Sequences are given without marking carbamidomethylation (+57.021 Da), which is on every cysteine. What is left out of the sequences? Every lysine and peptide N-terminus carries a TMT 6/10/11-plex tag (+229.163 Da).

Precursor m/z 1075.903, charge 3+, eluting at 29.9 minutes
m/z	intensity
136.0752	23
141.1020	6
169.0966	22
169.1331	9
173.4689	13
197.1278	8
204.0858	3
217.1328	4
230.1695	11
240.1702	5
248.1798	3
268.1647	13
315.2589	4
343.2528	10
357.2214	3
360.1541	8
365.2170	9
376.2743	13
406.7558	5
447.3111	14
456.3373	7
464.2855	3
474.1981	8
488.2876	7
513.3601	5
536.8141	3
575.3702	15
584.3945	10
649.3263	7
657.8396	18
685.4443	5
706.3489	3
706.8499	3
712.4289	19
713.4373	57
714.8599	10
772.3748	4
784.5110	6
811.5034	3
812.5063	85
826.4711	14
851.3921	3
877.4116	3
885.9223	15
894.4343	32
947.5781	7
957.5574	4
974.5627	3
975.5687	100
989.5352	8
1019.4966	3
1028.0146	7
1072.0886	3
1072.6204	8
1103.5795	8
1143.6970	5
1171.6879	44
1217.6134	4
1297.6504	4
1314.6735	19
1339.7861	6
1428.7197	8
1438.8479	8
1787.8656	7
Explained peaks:
  136.0752 Y immonium
  141.1020 int PA-CO
  169.0966 int PA
  169.1331 int PV-CO
  197.1278 int PV
  230.1695 intact tag
  268.1647 int VPA
  315.2589 a1
  343.2528 b1
  360.1541 int PFD
  365.2170 int PVPA
  376.2743 y1
  447.3111 y2
  456.3373 b2
  464.2855 int PVPAV
  474.1981 int PFDN
  513.3601 b3
  575.3702 y3
  584.3945 b4
  649.3263 y9-NH3 2+
  657.8396 y9 2+
  685.4443 a5
  706.3489 y10-NH3 2+
  706.8499 y10-NH3 2+ isotope
  712.4289 y4
  713.4373 b5
  714.8599 y10 2+
  772.3748 y11 2+
  784.5110 a6
  812.5063 b6
  826.4711 y5
  885.9223 y13-NH3 2+
  894.4343 y13 2+
  947.5781 a7
  957.5574 b7-H2O
  975.5687 b7
  989.5352 y6
  1019.4966 y16-NH3 2+
  1028.0146 y16 2+
  1072.6204 b8
  1103.5795 y7
  1143.6970 a9
  1171.6879 b9
  1217.6134 y8
  1297.6504 y9-NH3
  1314.6735 y9
  1339.7861 b11
  1428.7197 y10
  1438.8479 b12
  1787.8656 y13
Proposed peptide: LLGAEVYPVPAVPFDNPNNYNHQAK (prob. 0.99)
Mods: only the fixed ones
Bonds covered: 22 of 24
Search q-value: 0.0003
Protein match: Cysteine synthase 1 (CTHT_0069910, G0SHG2)
Position in protein: 142-166
Protein's organism: Chaetomium thermophilum
Precursor neutral mass: 3224.687 Da
Order taken from the database: P10-A11, P13-F14

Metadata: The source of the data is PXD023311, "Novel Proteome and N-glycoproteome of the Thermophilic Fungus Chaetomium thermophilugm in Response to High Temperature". Species sampled: Thermochaetoides thermophila. Sample details: strain: CGMCC 3.17990; material: mycelium; medium: CCM medium; time: 3 days growth; temperature: 30, 50 and 55 °C mixed in one TMT set; fraction: 12. Digest: trypsin. Spectra were recorded on Q Exactive Plus using HCD fragmentation.